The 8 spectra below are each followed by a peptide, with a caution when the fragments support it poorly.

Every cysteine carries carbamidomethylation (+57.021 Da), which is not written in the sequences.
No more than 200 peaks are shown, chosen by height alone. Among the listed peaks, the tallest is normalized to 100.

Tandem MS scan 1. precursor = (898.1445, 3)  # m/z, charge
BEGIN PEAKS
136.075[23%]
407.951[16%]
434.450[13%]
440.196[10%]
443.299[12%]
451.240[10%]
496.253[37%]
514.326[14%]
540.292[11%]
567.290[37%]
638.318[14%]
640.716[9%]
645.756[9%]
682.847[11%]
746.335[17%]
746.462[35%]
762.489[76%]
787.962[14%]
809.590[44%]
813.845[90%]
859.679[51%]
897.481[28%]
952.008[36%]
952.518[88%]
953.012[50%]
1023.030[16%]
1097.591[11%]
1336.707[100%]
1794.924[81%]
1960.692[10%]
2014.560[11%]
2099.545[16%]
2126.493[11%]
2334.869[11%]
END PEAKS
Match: MSAVSVAAAPAAGGAAAPAAGGAAAGGAAAPAKK selected as M+2 (uncertain)
Observed mass: 2691.412 Da (M+2 peak)
Ions assigned:
ion	m/z
y(4)	443.299
y(5) +A	514.326
y(14)	1097.591
y(17) +PAA	1336.707
y(25)^2+	952.008
y(27)^2+ +AA	1023.030
y(25)^2+ iso1	952.518
y(25)^2+ iso2	953.012

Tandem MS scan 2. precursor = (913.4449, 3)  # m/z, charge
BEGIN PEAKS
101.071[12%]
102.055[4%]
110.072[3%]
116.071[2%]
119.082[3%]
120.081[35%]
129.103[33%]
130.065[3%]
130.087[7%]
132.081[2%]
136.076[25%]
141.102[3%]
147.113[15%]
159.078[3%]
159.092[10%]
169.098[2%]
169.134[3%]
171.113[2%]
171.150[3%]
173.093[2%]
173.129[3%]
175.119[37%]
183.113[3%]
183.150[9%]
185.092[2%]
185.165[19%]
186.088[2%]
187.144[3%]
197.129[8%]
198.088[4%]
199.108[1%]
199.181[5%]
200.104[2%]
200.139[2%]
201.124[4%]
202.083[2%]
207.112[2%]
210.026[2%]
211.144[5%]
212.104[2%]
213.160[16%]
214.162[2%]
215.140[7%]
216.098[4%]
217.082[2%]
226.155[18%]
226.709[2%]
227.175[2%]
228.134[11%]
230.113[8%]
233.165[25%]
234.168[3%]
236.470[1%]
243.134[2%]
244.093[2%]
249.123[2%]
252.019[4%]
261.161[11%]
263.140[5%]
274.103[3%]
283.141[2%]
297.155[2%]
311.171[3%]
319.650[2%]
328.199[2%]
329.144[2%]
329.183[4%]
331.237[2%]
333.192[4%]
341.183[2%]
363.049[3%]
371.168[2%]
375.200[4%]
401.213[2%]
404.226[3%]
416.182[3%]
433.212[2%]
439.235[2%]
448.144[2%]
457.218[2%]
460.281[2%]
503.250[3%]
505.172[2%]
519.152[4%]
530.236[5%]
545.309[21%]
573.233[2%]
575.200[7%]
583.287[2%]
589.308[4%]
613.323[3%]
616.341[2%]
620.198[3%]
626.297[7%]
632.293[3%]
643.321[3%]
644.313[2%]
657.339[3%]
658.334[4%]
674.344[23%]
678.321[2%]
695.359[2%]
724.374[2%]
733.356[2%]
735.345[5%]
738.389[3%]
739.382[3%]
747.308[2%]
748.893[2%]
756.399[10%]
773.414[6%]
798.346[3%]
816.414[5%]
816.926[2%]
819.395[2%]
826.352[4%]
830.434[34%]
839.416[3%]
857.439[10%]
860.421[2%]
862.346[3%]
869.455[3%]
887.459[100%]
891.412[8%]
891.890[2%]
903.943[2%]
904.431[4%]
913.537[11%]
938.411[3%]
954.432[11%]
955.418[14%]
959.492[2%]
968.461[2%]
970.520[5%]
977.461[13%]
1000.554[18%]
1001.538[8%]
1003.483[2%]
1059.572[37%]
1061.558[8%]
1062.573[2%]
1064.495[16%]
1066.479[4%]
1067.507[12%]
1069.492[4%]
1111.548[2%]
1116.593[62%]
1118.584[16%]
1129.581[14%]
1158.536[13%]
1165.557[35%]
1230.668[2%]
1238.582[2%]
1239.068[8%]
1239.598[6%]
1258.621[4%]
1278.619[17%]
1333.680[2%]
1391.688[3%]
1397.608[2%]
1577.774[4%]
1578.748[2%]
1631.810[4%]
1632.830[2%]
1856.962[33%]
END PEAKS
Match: LFTCNEDPKPLYEELGGVEGIAER selected as M+2 (favoured); else LFTCN(deam)EDPKPLYEELGGVEGIAER selected as M+1 (outside chance)
Observed mass: 2737.313 Da (M+2 peak)
Ions assigned under the best match:
ion	m/z
y(1) +R	175.119
y(3) +AE	375.200
y(5) +GI	545.309
y(6) +E	674.344
y(7) +V	773.414
y(8) +G	830.434
y(9) +G	887.459
y(10) +L	1000.554
y(11) +E	1129.581
y(12) +E	1258.621
y(15) +PLY	1631.810
y(15)^2+	816.414
y(17) +PK	1856.962
y(22)^2+	1238.582
b(2) +LF	261.161
b(11)^2+	658.334
y(7)-NH3	756.399
y(9)-H2O	869.455
b(6)-H2O	747.308
b(7)-H2O	862.346
a(2)	233.165
int LGG	228.134
int DPK	341.183
int PLYE	503.250
int TCNE	505.172
int CNED	519.152
int PLYEE	632.293
imm. E	102.055
imm. F	120.081
imm. Y	136.076
a(2) iso1	234.168

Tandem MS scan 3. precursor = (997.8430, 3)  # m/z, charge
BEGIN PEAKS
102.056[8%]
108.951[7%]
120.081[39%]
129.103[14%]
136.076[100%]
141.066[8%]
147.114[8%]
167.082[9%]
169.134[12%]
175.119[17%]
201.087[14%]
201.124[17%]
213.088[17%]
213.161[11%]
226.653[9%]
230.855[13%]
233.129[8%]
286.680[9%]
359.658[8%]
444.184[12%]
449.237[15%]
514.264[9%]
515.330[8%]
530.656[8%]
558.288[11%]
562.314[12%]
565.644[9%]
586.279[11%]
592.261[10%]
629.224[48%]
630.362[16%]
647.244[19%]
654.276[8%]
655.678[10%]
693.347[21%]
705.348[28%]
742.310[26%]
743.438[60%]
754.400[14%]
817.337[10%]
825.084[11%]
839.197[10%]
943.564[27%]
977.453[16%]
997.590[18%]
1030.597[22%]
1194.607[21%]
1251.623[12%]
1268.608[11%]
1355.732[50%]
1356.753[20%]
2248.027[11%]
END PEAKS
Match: YLEEGIIPNPTEDYPDLSTVIDLVQR selected as M+2 (probable)
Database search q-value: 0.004; Observed mass: 2990.507 Da (M+2 peak)
Ions assigned:
ion	m/z
y(1) +R	175.119
y(4) +LVQ	515.330
y(5) +D	630.362
y(6) +I	743.438
y(8) +TV	943.564
y(9) +S	1030.597
y(12) +PDL	1355.732
b(5)	592.261
b(6) +I	705.348
int PNPTED	654.276
imm. E	102.056
imm. Y	136.076

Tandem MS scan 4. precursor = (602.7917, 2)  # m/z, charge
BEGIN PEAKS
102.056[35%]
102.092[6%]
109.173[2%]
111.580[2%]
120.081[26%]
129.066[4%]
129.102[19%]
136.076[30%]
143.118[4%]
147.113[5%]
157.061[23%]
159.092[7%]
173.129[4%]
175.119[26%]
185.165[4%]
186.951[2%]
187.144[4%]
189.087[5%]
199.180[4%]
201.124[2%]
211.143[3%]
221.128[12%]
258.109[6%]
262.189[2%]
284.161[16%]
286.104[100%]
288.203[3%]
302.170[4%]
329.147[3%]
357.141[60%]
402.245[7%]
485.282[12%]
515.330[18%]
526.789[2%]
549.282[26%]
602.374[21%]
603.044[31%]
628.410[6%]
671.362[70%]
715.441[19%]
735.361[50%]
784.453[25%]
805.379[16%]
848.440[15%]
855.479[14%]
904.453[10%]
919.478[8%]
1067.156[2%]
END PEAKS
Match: (fo)-GAEALWNM(ox)LR (probable)
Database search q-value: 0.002; Observed mass: 1203.569 Da
Ions assigned:
ion	m/z
y(1) +R	175.119
y(2) +L	288.203
y(4) +NM(ox)	549.282
y(5) +W	735.361
y(6) +L	848.440
y(7) +A	919.478
b(2) +(fo)-GA	157.061
b(3) +E	286.104
b(4) +A	357.141
y(4)-CH4SO	485.282
y(5)-CH4SO	671.362
y(7)-CH4SO	855.479
a(2)	129.066
a(3)	258.109
a(4)	329.147
imm. E	102.056
imm. W	159.092

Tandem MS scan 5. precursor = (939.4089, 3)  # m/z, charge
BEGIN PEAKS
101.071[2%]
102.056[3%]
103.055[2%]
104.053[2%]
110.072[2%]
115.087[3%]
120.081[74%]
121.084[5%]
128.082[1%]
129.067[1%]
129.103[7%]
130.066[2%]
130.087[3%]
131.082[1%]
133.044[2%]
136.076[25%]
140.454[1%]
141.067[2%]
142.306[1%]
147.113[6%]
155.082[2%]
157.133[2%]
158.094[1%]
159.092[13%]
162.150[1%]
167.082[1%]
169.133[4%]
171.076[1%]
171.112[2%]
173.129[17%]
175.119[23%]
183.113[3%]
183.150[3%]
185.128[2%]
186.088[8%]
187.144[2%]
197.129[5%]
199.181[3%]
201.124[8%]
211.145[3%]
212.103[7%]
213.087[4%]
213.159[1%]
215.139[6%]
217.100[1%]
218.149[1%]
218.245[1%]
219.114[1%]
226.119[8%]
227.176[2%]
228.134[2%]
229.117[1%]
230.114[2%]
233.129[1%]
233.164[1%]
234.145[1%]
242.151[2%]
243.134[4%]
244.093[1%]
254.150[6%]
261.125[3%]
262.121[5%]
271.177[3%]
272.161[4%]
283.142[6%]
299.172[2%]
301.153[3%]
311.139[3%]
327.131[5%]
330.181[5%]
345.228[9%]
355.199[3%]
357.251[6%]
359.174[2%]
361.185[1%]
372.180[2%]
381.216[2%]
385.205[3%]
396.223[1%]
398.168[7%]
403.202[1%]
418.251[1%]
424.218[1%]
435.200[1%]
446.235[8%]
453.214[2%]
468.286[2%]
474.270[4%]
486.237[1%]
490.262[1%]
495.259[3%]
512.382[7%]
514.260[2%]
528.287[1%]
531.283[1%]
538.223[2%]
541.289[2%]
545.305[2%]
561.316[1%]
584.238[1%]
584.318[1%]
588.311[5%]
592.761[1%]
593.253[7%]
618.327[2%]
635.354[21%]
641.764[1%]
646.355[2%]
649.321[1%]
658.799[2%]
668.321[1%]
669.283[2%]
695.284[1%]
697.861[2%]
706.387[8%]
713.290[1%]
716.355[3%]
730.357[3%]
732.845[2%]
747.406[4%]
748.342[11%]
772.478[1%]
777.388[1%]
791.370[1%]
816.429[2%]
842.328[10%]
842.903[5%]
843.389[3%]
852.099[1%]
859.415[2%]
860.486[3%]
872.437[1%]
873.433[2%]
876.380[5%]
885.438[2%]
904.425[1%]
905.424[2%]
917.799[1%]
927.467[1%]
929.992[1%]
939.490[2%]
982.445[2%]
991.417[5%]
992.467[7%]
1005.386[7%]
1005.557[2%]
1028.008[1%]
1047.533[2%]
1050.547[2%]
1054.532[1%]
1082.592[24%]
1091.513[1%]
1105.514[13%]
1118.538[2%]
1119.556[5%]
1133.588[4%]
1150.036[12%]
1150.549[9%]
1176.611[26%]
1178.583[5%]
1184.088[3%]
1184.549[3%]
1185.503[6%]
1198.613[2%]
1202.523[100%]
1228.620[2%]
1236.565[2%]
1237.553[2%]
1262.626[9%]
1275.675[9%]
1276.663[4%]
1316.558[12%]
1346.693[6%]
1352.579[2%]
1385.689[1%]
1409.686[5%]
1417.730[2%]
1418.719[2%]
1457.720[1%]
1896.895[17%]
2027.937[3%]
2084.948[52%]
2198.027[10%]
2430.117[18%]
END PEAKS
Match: SLPQGDWEEYFFNPNDQCNEGLR selected as M+1 (probable)
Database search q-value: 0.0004; Observed mass: 2815.205 Da (M+1 peak)
Ions assigned:
ion	m/z
y(1) +R	175.119
y(3) +GL	345.228
y(4) +E	474.270
y(5) +N	588.311
y(6) +C	748.342
y(10)	1202.523
y(11) +N	1316.558
b(2) +SL	201.124
b(11)	1352.579
y(1)-NH3	158.094
y(2)-NH3	271.177
y(10)-NH3	1185.503
y(10)-H2O^2+	592.761
y(10)-NH3^2+	593.253
b(2)-H2O	183.113
a(2)	173.129
int PQG	283.142
int PND	327.131
int FNP	359.174
int LPQG	396.223
int PQGD	398.168
int PQGDWE	713.290
imm. Q	101.071
imm. E	102.056
imm. F	120.081
imm. C(cam)	133.044
imm. Y	136.076
imm. W	159.092
imm. F iso1	121.084

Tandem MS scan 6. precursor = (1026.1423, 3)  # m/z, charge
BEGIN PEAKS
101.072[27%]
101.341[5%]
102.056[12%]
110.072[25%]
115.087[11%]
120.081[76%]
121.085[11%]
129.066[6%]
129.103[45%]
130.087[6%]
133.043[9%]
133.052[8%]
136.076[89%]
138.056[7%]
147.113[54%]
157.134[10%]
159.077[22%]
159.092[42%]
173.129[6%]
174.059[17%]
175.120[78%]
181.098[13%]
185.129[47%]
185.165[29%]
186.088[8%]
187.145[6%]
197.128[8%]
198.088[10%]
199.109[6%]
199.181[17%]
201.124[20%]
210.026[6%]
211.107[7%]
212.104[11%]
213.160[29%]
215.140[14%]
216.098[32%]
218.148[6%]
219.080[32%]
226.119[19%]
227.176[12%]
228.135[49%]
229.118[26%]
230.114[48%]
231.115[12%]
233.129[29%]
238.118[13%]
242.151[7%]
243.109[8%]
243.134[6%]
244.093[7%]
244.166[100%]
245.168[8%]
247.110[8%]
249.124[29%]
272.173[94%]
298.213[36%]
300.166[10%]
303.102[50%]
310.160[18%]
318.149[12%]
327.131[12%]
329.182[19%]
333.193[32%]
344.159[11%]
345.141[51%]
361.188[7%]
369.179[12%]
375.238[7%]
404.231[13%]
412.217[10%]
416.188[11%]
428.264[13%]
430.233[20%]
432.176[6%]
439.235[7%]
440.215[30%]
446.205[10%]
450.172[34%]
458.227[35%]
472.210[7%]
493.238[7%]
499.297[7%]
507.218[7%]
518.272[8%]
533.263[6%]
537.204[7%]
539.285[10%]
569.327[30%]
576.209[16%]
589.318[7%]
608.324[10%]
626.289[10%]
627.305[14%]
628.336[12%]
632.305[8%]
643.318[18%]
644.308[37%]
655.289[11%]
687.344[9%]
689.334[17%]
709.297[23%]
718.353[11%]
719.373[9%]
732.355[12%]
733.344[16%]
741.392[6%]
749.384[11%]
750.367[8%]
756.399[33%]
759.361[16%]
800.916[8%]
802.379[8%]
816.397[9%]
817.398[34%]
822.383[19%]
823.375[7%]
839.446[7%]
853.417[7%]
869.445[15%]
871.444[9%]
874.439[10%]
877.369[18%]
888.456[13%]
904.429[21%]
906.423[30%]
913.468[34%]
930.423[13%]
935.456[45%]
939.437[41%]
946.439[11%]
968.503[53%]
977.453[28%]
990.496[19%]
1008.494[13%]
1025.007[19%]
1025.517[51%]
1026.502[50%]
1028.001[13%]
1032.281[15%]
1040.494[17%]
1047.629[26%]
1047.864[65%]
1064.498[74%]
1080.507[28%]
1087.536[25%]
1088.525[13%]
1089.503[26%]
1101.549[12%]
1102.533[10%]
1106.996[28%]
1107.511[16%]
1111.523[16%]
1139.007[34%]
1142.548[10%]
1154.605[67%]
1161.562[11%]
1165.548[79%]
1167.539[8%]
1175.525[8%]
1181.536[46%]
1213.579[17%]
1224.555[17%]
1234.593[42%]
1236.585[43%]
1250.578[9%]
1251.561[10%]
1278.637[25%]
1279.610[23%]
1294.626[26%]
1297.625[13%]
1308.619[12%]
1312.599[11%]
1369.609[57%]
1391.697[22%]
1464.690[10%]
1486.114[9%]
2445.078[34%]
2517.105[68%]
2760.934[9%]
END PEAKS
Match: ASADLVAYNDLETLDNAWATHDQQQQR selected as M+3 (outside chance); else ASADLVAYN(deam)DLETLDNAWATHDQQQQR selected as M+2 (outside chance); else ASADLVAYNDLETLDN(deam)AWATHDQQQQR selected as M+2 (outside chance)
Observed mass: 3075.405 Da (M+3 peak)
Ions assigned under the best match:
ion	m/z
y(1) +R	175.120
y(5)	687.344
y(6) +D	802.379
y(7) +H	939.437
y(8) +T	1040.494
y(9) +A	1111.523
y(10) +W	1297.625
y(15)^2+	906.423
y(21)	2517.105
y(22)^2+ +V	1308.619
b(2) +AS	159.077
b(3) +A	230.114
b(4) +D	345.141
b(5) +L	458.227
b(7) +VA	628.336
y(10)-H2O	1279.610
y(12)-H2O	1464.690
y(12)-NH3^2+	733.344
y(21)-NH3^2+	1250.578
b(3)-H2O	212.104
b(4)-H2O	327.131
b(5)-H2O	440.215
b(6)-H2O	539.285
a(5)	430.233
imm. Q	101.072
imm. E	102.056
imm. H	110.072
imm. Y	136.076
imm. W	159.092
b(3) iso1	231.115

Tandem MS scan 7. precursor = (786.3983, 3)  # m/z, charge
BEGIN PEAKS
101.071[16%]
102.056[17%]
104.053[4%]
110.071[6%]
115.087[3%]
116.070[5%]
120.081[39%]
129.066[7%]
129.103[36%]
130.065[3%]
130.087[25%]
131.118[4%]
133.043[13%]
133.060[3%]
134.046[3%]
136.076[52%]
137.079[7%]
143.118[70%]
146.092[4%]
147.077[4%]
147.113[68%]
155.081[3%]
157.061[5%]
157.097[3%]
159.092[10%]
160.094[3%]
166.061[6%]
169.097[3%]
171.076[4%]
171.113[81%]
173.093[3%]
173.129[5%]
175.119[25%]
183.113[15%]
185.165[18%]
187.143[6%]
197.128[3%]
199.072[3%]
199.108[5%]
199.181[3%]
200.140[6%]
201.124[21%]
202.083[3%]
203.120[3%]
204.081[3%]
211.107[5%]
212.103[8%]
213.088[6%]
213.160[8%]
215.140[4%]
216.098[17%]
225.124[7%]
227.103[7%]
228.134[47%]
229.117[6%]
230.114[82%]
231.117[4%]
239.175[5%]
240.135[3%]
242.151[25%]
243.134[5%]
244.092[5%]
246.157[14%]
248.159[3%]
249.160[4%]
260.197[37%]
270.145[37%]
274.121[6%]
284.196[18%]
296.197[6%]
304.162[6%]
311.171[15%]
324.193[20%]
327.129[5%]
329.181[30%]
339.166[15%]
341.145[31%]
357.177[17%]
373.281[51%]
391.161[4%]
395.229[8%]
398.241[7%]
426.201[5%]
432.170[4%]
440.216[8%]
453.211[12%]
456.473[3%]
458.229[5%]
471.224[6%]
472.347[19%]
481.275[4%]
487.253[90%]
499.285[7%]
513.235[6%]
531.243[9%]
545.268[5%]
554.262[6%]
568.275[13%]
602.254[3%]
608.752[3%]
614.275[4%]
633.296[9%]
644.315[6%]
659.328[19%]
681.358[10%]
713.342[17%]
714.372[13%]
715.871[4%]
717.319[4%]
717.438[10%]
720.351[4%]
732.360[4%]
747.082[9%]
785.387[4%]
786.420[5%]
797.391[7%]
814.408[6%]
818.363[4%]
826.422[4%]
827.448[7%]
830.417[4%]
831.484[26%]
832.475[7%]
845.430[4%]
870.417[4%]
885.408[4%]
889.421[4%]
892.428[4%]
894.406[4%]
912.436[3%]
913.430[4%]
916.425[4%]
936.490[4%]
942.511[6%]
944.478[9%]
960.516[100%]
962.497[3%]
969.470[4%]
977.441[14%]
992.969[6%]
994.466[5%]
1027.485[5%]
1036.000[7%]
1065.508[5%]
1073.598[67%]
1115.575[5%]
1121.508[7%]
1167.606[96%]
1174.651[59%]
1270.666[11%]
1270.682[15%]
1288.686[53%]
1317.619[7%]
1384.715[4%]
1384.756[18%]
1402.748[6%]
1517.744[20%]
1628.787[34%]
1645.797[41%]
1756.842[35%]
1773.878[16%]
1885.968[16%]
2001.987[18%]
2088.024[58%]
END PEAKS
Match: QIS(fo)NLQQSISDAEQRGENALK (outside chance); else (fo)-QISNLQQSISDAEQRGENALK (outside chance)
Observed mass: 2356.173 Da
Ions assigned under the best match:
ion	m/z
y(1) +K	147.113
y(2) +L	260.197
y(10)	1115.575
y(12) +SD	1317.619
y(12)^2+	659.328
y(13)^2+ +I	715.871
y(14) +S	1517.744
y(15) +Q	1645.797
y(16) +Q	1773.878
b(2) +QI	242.151
b(3) +S(fo)	357.177
b(4) +N	471.224
b(16)^2+	892.428
y(1)-H2O	129.103
y(1)-NH3	130.087
y(15)-NH3	1628.787
y(15)-H2O^2+	814.408
y(16)-NH3	1756.842
b(2)-NH3	225.124
b(3)-H2O	339.166
b(4)-H2O	453.211
a(1)	101.071
a(3)	329.181
imm. E	102.056

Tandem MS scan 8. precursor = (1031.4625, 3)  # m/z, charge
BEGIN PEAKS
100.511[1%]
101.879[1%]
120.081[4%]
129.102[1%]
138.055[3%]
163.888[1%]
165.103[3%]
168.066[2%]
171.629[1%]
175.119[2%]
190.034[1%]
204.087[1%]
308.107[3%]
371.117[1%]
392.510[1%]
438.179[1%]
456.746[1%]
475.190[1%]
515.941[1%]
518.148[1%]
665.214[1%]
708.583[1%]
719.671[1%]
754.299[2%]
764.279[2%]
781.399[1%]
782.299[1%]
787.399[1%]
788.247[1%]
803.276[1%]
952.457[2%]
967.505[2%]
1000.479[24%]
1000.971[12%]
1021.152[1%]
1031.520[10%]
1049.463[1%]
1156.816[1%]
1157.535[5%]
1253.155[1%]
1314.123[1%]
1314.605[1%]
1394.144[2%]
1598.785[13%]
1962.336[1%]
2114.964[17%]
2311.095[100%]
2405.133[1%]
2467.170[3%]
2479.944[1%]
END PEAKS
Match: FCGTCGVPVN(deam)GASADERGEGAENVNAPTVR (probable)
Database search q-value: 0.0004; Observed mass: 3091.366 Da
Ions assigned:
ion	m/z
y(1) +R	175.119
y(15)	1598.785
y(20)^2+	1000.479
y(21) +N(deam)	2114.964
y(23) +PV	2311.095
y(25) +GV	2467.170
y(26)^2+ +C	1314.123
b(2) +FC	308.107
b(7)	782.299
y(21)-NH3^2+	1049.463
b(6)-H2O	665.214
b(7)-H2O	764.279
a(7)	754.299
imm. F	120.081

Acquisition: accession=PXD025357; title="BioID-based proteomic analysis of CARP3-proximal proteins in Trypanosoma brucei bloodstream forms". Species of origin: Trypanosoma brucei. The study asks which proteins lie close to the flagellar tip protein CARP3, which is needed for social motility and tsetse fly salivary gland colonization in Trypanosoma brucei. Protease for the digest: trypsin. Instrument: Q Exactive. The software merged each recognised isotope cluster into one peak at charge 1.